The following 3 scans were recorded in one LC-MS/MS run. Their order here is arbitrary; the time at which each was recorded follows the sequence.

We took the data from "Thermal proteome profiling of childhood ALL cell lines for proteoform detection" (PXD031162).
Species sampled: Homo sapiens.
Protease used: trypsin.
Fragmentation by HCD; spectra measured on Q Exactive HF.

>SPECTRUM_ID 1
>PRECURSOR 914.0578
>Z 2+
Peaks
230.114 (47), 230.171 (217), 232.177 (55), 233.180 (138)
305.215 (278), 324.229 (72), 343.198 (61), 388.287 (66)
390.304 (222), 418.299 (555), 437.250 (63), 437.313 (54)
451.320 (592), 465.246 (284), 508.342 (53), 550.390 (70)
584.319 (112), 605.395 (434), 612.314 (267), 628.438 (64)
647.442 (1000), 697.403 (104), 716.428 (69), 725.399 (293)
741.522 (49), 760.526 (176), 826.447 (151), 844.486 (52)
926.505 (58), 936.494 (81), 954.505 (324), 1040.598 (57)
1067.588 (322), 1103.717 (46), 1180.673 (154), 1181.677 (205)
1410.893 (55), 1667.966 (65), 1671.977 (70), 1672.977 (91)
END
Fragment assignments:
451.320 y1
550.390 y2
647.442 y3
760.526 y4
437.313 y5²⁺
465.246 b1
612.314 b2
725.399 b3
826.447 b4
954.505 b5
1067.588 b6
1180.673 b7
936.494 b5-H2O
437.250 a1
584.319 a2
697.403 a3
926.505 a5
230.114 int(TQ)
324.229 int(LLP)
343.198 int(ITQ)
305.215 whole tag
1181.677 b7 13C
First choice: (+304.21)-C(+57.02)FITQLLPVK(+304.21) - near certain, 99%
RT: 53.3 min

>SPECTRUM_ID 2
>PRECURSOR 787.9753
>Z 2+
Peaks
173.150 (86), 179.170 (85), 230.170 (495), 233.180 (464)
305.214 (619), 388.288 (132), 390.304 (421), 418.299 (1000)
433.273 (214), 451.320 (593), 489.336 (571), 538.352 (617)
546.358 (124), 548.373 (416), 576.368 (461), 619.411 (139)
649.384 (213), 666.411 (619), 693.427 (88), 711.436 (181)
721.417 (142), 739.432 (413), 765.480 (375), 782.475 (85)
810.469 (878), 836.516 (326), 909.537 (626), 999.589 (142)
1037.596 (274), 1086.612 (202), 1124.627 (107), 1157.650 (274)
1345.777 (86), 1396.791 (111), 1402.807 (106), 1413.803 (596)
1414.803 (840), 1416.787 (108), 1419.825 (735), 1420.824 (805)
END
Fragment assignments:
451.320 y1
538.352 y2
666.411 y3
765.480 y4
836.516 y5
999.589 y6
1086.612 y7
1157.650 y8
418.299 b1
489.336 b2
576.368 b3
739.432 b4
810.469 b5
909.537 b6
1037.596 b7
1124.627 b8
649.384 y3-NH3
721.417 b4-H2O
390.304 a1
548.373 a3
711.436 a4
782.475 a5
305.214 whole tag
First choice: (+304.21)-LASYAVQSK(+304.21) - near certain, 99%
RT: 34.6 min

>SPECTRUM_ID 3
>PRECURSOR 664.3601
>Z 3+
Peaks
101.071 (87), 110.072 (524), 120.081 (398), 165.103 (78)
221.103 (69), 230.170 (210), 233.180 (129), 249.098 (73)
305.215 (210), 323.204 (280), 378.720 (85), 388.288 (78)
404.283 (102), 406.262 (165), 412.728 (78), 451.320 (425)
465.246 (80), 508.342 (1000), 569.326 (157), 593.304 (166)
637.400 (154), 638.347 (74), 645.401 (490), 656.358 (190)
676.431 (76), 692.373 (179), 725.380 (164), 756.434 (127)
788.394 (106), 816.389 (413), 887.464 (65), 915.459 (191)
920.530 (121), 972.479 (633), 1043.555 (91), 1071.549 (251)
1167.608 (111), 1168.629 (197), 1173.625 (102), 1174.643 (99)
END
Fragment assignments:
451.320 y1
508.342 y2
645.401 y3
323.204 y3²⁺
920.530 y5
406.262 b1
569.326 b2
656.358 b3
816.389 b4
915.459 b5
972.479 b6
1071.549 b7
756.434 y4-NH3
378.720 y4-NH3²⁺
638.347 b3-H2O
788.394 a4
887.464 a5
1043.555 a7
101.071 imm. Q
110.072 imm. H
120.081 imm. F
305.215 whole tag
First choice: (+304.21)-TYSC(+57.02)VGVFQHGK(+304.21) - near certain, 99%
RT: 30.4 min